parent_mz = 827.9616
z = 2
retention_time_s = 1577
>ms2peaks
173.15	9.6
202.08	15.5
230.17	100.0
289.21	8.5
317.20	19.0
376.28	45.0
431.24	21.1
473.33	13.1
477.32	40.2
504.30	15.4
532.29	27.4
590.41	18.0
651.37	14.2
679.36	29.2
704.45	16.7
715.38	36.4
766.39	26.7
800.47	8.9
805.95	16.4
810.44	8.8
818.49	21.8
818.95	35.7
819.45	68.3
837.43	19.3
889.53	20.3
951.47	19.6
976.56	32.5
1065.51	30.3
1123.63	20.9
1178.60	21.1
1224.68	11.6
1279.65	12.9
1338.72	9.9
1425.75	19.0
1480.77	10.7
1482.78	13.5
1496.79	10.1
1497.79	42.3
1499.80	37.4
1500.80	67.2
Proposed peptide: [+229.1629]-SNTFSANNLTK[+229.1629] 99%
Intensity explained: 70% | Cleavages seen: 10 of 10 | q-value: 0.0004 | Measured neutral mass: 1653.909 Da | Order not shown by the fragments: none
Annotated peaks:
230.17: intact tag
289.21: a1
317.20: b1
376.28: y1
431.24: b2
477.32: y2
504.30: a3
532.29: b3
590.41: y3
651.37: a4
679.36: b4
704.45: y4
766.39: b5
818.49: y5
818.95: p-H2O^2+
819.45: p-NH3^2+
837.43: b6
889.53: y6
951.47: b7
976.56: y7
1065.51: b8
1123.63: y8
1178.60: b9
1224.68: y9
1279.65: b10
1338.72: y10

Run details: Species: Chryseobacterium sp. P567. Recorded for this sample: strain: WX1; material: cells; time: 24 h; medium: doxycycline degradation medium. The peptides come from proteins digested with trypsin. Fragment spectra were generated by HCD and measured on Orbitrap Exploris 480.